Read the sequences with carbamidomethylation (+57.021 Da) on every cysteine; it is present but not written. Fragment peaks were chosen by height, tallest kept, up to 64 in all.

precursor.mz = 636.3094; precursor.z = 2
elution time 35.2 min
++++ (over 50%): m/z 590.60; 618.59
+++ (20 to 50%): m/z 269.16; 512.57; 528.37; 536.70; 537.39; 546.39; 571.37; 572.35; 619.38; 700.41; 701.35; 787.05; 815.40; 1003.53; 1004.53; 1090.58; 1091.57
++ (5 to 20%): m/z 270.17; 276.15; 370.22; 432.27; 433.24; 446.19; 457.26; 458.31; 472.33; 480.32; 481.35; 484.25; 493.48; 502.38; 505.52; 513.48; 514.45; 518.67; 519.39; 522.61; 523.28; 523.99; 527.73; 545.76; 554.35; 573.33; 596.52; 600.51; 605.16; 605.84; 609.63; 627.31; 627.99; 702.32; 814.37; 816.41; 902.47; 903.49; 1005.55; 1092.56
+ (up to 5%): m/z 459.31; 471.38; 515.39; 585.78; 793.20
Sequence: TRTVLEN(+0.98)STSY
Posterior probability: 95%
Monoisotopic mass: 1270.6041 Da
Backbone bonds with an ion: 8 of 10
From protein: Acid ceramidase (ASAH1, Q13510)
Position in protein: 253-263
Protein's organism: Homo sapiens
Neutral mass: 1270.604 Da
Order not fixed by the main ion series: R2-V4
Ion assignments: b9 at 1003.53; y6 at 701.35; b6 at 700.41; b5 at 571.37; y2 at 269.16; b10 at 1090.58; b7 at 815.40; b10(2+) at 545.76; b8 at 902.47; b4 at 458.31; b7 M+1 at 816.41; prec-H2O(2+) at 627.31; b8 M+1 at 903.49; y6 M+1 at 702.32; y7 at 814.37; y4 at 457.26; y3 at 370.22; y10(2+) at 585.78; b4 M+1 at 459.31

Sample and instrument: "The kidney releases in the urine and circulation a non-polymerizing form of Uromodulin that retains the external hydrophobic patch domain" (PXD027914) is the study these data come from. Species sampled: Homo sapiens. Sample conditions: method: Orbitrap Fusion Lumos, chymotrypsin digest, CID. Cleaved with chymotrypsin. Which fragmentation method? CID. Fragment m/z values are accurate only to about 0.5.